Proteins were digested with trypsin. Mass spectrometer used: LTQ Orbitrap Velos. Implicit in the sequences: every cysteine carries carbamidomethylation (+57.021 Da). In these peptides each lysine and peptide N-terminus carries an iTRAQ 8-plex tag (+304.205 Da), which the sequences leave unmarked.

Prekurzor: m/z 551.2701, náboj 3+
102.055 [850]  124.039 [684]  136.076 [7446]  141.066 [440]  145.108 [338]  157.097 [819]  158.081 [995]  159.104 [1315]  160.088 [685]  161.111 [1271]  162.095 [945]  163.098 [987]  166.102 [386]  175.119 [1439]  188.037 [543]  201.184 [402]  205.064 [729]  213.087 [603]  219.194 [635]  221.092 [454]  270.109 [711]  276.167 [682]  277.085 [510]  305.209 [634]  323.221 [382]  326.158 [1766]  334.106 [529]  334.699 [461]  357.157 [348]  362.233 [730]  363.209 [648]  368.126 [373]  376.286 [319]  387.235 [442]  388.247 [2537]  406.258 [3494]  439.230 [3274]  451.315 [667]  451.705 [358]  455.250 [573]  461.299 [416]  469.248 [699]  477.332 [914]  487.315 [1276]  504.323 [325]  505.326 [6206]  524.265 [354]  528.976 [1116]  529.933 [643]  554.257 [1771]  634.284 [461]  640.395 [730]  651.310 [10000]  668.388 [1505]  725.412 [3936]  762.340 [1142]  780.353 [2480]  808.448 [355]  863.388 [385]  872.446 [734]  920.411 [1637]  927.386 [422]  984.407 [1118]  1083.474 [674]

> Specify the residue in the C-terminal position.
It is arginine (R).

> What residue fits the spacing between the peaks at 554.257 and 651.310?
They sit 97.053 apart, and that matches proline (P) (residue mass 97.053).

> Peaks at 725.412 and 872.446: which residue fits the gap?
The step is 147.034; methionine (M) with oxidation has residue mass 147.035 and matches it.

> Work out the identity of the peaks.
175.119 (y1 +R), 276.167 (y2 +T), 439.230 (y3 +Y), 554.257 (y4 +D), 651.310 (y5 +P), 326.158 (y5²⁺), 780.353 (y6 +E), 927.386 (y7 +M(+15.99)), 984.407 (y8 +G), 406.258 (b1 +T), 505.326 (b2 +V), 668.388 (b3 +Y), 725.412 (b4 +G), 872.446 (b5 +M(+15.99)), 634.284 (y5-NH3), 762.340 (y6-H2O), 863.388 (y7-CH4SO), 920.411 (y8-CH4SO), 1083.474 (y9-CH4SO), 487.315 (b2-H2O), 808.448 (b5-CH4SO), 477.332 (a2), 640.395 (a3), 529.933 (precursor-CH4SO³⁺), 205.064 (int(GM(+15.99))), 213.087 (int(PD)), 221.092 (int(YG)), 277.085 (int(M(+15.99)E)), 334.106 (int(GM(+15.99)E)), 368.126 (int(YGM(+15.99))), 102.055 (imm(E)), 136.076 (imm(Y))

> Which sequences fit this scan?
TVYGM(+15.99)EPDYTR
ID confidence: 99%

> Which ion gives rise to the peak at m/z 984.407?
What appears at m/z 984.407 is y8, namely the last 8 residues (GMEPDYTR), charge 1+.